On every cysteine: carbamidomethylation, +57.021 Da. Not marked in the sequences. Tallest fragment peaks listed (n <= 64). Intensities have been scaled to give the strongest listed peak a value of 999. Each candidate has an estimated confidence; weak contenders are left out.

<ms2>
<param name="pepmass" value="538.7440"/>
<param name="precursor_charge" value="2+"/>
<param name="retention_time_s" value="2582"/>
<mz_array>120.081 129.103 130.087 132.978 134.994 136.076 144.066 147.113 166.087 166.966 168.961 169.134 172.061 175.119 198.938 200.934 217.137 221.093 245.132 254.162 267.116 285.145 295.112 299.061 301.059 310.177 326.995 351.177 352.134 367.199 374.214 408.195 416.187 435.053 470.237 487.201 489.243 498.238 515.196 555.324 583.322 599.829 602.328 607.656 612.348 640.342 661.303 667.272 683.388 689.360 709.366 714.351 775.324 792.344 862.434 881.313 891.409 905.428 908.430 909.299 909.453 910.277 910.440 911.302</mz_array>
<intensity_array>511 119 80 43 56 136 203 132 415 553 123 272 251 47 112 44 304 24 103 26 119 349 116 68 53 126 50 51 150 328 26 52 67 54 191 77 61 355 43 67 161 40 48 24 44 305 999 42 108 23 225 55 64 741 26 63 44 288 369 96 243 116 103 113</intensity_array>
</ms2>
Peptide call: (+42.01)-ELMYMGYK
Reliability: 99%
Other possibilities: none
Modifications: acetylation on the N-terminus; Chemical formula: C49H73N9O14S2; Monoisotopic mass: 1075.4718 Da; Matched intensity: 50%; Protein: Decapping and exoribonuclease protein (DXO, O77932); Location: 183-190; Order not shown by the fragments: none
Fragment matches: 129.10 y1-H2O+, 130.09 y1-NH3+, 136.08 immonium Y, 144.07 a1+, 147.11 y1+, 172.06 b1+, 217.14 int. LM-CO, 221.09 int. GY, 245.13 int. LM, 267.12 int. MY-CO, 285.15 b2+, 295.11 int. MY, 310.18 y2+, 352.13 int. YMG, 367.20 y3+, 408.20 int. LMY, 416.19 b3+, 498.24 y4+, 515.20 int. YMGY, 661.30 y5+, 775.32 y6-NH3+, 792.34 y6+, 905.43 y7+

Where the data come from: Biological source: Homo sapiens. Digestion enzyme: trypsin. How were the ions fragmented? By HCD.